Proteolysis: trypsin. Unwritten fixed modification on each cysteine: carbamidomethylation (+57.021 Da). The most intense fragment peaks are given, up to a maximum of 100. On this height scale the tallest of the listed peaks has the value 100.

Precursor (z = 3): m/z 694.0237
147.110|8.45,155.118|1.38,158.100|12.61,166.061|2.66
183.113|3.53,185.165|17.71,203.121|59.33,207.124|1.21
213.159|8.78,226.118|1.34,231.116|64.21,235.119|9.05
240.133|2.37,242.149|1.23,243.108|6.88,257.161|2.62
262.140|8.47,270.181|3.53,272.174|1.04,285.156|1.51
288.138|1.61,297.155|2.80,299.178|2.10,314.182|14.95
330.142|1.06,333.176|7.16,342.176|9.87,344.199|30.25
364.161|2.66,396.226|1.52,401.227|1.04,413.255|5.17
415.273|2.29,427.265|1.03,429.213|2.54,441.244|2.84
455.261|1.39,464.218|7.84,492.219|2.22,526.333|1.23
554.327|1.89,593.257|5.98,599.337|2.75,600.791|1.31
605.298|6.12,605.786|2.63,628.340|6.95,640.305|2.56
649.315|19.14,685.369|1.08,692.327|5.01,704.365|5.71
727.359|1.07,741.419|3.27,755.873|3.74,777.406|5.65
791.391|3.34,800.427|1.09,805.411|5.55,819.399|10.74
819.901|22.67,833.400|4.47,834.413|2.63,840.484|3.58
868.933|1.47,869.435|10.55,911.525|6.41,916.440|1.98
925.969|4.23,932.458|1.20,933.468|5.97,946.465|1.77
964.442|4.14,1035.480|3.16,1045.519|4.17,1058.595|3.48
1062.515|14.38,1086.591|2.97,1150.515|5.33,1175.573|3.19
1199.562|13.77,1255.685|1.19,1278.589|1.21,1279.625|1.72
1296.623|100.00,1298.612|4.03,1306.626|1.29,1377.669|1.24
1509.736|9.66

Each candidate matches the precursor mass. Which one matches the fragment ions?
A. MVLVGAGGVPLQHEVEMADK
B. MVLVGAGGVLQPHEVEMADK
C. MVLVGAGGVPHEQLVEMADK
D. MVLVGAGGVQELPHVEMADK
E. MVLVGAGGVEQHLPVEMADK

Option C. Matching b and y ions: 14 for A, 13 for B, 16 for C, 13 for D and 13 for E.

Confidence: 0.99
Peak labels:
262.140  y2
333.176  y3
464.218  y4
593.257  y5
692.327  y6
805.411  y7
933.468  y8
1062.515  y9
1199.562  y10
1296.623  y11
1509.736  y14
819.399  y16(2+)
868.933  y17(2+)
231.116  b2
344.199  b3
685.369  b8
916.440  y8-NH3
640.305  y11-NH3(2+)
1377.669  y12-H2O
203.121  a2
185.165  int. VL-CO
207.124  int. PH-CO
213.159  int. VL
235.119  int. PH
242.149  int. QL
243.108  int. GAGG
270.181  int. LVG
285.156  int. VGAG
364.161  int. PHE
492.219  int. PHEQ